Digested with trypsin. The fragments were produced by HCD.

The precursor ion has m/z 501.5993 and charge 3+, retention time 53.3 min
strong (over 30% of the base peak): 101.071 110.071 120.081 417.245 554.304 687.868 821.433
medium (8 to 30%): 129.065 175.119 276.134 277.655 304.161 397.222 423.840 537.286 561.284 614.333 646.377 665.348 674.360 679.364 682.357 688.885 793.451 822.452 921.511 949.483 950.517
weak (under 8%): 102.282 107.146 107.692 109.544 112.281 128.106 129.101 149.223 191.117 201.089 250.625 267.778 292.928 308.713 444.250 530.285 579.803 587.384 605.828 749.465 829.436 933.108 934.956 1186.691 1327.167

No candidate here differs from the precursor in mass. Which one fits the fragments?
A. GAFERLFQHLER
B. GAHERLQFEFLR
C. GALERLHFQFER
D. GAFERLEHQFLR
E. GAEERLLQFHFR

Select A (GAFERLFQHLER). Matched ions (b and y): 15 for A, 4 for B, 4 for C, 8 for D and 3 for E.

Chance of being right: 0.99
Peak annotations: 175.119 [y_1] | 304.161 [y_2] | 417.245 [y_3] | 554.304 [y_4] | 277.655 [y_4^2] | 682.357 [y_5] | 829.436 [y_6] | 614.333 [y_9^2] | 687.868 [y_10^2] | 129.065 [b_2] | 276.134 [b_3] | 561.284 [b_5] | 674.360 [b_6] | 821.433 [b_7] | 949.483 [b_8] | 101.071 [a_2] | 110.071 [immonium H] | 120.081 [immonium F]